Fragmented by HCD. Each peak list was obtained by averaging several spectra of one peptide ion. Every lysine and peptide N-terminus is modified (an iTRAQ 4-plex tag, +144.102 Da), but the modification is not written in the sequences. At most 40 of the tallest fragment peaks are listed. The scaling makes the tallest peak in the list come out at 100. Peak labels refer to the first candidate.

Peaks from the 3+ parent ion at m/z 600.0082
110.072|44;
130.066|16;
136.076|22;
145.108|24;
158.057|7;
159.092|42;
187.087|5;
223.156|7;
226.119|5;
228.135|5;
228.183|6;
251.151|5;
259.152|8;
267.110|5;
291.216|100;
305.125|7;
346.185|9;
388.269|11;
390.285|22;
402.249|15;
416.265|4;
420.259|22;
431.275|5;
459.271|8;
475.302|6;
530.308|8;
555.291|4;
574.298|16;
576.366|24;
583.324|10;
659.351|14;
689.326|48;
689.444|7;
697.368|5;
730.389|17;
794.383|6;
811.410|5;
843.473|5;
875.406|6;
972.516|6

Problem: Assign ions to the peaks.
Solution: {"291.216": "y1+ +K", "390.285": "y2+ +V", "576.366": "y3+ +W", "689.444": "y4+ +I", "416.265": "b3+ +ISA", "530.308": "b4+ +N", "659.351": "b5+ +E", "730.389": "b6+ +A", "843.473": "b7+ +L", "972.516": "b8+ +E", "555.291": "b9++ +H", "388.269": "a3+", "223.156": "int. HI-CO", "251.151": "int. HI", "267.110": "int. EH", "110.072": "imm. H", "159.092": "imm. W", "145.108": "tag ion"}

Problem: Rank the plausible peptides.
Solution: ISANEALEHIWVK
Estimated confidence: 0.99

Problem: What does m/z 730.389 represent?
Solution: That's b6+ at m/z 730.389, in other words the first 6 residues (ISANEA), charge 1+.

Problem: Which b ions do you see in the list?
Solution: b3, b4, b5, b6, b7, b8 and b9.

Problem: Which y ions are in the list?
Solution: y1, y2, y3 and y4.